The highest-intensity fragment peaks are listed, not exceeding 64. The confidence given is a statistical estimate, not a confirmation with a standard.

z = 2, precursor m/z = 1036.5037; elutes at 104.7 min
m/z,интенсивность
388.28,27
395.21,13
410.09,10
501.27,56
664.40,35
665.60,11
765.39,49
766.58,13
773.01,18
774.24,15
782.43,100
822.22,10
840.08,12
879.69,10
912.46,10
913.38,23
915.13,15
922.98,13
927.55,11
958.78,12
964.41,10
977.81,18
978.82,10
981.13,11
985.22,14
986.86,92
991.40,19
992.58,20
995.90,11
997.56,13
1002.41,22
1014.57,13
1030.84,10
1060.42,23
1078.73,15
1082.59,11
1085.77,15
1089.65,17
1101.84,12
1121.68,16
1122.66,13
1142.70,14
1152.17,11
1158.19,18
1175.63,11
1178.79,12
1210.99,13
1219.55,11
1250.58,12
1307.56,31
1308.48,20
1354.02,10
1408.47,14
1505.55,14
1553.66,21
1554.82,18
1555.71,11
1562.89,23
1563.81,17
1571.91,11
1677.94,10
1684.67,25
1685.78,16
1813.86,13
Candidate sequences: {"[+43.0058]-GFFDPNTEENLTYLQLK": 0.85, "none of these": 0.15}
Mods: carbamylation on the N-terminus; Formula: C94H138N22O31; Precursor mass error: +1.5 ppm; Bond coverage: 10 of 16; Order taken from the database: P5-T7, N10-L11, Q15-K17
Interpreted peaks: y3 (388.28); y4 (501.27); y5 (664.40); y6 (765.39); y8 (992.58); y9 (1121.68); y10 (1250.58); y13 (1562.89); y14 (1677.94); y16^2 (986.86); b3 (395.21); b7 (822.22); b11 (1307.56); b12 (1408.47); b14 (1684.67); b13-H2O (1553.66); y5 M+1 (665.60); y6 M+1 (766.58); y9 M+1 (1122.66); b11 M+1 (1308.48); b13-H2O M+1 (1554.82); y13 M+1 (1563.81); b14 M+1 (1685.78)

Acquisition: Sample from Homo sapiens. The study looks for nuclear binding partners of the oncogenic p73 isoform ΔNp73α in keratinocytes transformed by beta-HPV type 38 E6/E7 (38HK). Tandem affinity purification of nuclear extracts from 38HK stably expressing ΔNp73α-TAP was compared with cells expressing the TAP tag alone as a negative control. Nuclear extracts of about 2x10^8 38HK cells; tandem affinity purification on IgG Sepharose, TEV cleavage, then calmodulin Sepharose elution; LC-MS/MS on an LTQ Orbitrap Elite, three injections per sample. Sample details: strain: 38HK (HPV38 E6/E7-transformed keratinocytes); material: nuclear protein extract; extract: tandem affinity purification (IgG then calmodulin). Proteolysis was carried out with trypsin. Measured on LTQ Orbitrap Elite (CID). The fragment scans are low resolution (about ±0.5 m/z).